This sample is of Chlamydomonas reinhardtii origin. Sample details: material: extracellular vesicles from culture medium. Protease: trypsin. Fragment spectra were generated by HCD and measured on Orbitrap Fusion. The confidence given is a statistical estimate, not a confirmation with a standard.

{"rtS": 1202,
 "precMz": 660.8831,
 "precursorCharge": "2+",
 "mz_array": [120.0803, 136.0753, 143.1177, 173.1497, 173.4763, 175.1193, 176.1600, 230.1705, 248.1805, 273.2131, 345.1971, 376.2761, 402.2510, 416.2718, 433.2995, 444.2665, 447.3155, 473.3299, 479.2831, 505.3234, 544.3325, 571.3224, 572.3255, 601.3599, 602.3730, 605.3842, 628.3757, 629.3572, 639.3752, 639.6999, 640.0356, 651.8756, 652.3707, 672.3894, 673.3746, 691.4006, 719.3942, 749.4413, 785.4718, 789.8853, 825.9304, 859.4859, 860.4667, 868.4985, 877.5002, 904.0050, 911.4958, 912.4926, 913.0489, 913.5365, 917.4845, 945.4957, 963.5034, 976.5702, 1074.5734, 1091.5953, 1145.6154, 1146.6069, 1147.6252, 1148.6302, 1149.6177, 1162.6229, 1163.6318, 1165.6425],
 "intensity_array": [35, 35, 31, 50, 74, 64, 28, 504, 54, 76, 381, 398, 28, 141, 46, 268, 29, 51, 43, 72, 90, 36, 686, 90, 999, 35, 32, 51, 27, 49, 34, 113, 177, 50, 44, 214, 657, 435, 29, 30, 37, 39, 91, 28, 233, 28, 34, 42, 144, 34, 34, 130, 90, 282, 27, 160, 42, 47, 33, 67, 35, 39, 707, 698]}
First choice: (tmt)-DVQFPEK(tmt)
Reliability: secure, 99%
Alternatives: none close
Modifications: a TMT 6/10/11-plex tag on the N-terminus and a TMT 6/10/11-plex tag on K7
Calculated monoisotopic mass: 1319.7491 Da
Intensity explained: 63%
Bond coverage: 6 of 6
Measured neutral mass: 1319.752 Da
Residues the ladder does not order: none
Explained peaks:
mz,ion
120.0803,F immonium
230.1705,cleaved tag
345.1971,b1
376.2761,y1
416.2718,a2
444.2665,b2
505.3234,y2
544.3325,a3
572.3255,b3
602.3730,y3
651.8756,precursor-H2O++
652.3707,precursor-NH3++
691.4006,a4
719.3942,b4
749.4413,y4
859.4859,y5-H2O
860.4667,y5-NH3
877.5002,y5
945.4957,b6
976.5702,y6